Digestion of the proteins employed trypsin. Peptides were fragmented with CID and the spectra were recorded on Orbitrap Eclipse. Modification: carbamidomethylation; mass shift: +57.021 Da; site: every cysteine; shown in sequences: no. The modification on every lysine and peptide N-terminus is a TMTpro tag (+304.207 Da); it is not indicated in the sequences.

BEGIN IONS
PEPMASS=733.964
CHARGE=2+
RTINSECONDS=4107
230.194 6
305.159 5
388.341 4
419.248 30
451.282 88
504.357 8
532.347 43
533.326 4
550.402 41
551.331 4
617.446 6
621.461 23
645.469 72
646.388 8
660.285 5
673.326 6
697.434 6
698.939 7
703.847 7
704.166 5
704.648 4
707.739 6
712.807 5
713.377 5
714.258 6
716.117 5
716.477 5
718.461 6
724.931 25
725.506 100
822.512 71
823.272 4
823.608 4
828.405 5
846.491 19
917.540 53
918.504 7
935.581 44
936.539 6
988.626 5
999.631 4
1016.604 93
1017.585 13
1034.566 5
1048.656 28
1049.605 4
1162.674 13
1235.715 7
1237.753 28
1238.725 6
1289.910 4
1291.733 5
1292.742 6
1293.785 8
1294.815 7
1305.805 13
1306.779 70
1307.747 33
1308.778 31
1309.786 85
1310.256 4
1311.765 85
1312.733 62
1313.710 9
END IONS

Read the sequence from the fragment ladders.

Precursor m/z = 733.964, charge = 2+, neutral mass = 1465.913 Da.

Starting from water plus a proton (19.018), the y series reads from the C-terminus:
y2 550.402: +531.384 = a gap consistent with K(+304.21) + V
y ion 822.512: +272.110 = a gap that this step does not resolve
y ion 935.581: +113.069 = L/I
y ion 1048.656: +113.075 = L/I
Difference between MH+ and the last y ion: 418.26 = N with the terminal +304.21

Reading from the N-terminal end, the b series starts at a proton (1.007):
b1 419.248: +418.241 = N with the terminal +304.21
b2 532.347: +113.099 = L/I
b ion 846.491: +314.144 = a gap consistent with Q + W
b ion 917.540: +71.049 = A
b ion 1016.604: +99.064 = V
Delta mass, final b ion to full peptide (MH+ minus water): 432.31 = K(+304.21)

Given the precursor mass, the b ion at 846.491 and the y ion at 822.512 break bonds that are 201.07 apart: a gap consistent with N + S

Sequence with mass gaps: NLL[201.07 Da]AVK. L = Leu or Ile.

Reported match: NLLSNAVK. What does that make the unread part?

201.07 Da is SN, whose residues add up to 201.075.
Total: 1465.911 Da calculated, 1465.913 Da from the precursor.

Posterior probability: 99%
Peak assignments: y2 +VK at 550.402; y5 +SNA at 822.512; y6 +L at 935.581; y7 +L at 1048.656; b1 +N at 419.248; b2 +L at 532.347; b5 +LSN at 846.491; b6 +A at 917.540; b7 +V at 1016.604; y4-NH3 at 718.461; a2 at 504.357; a3 at 617.446; parent-H2O++ at 724.931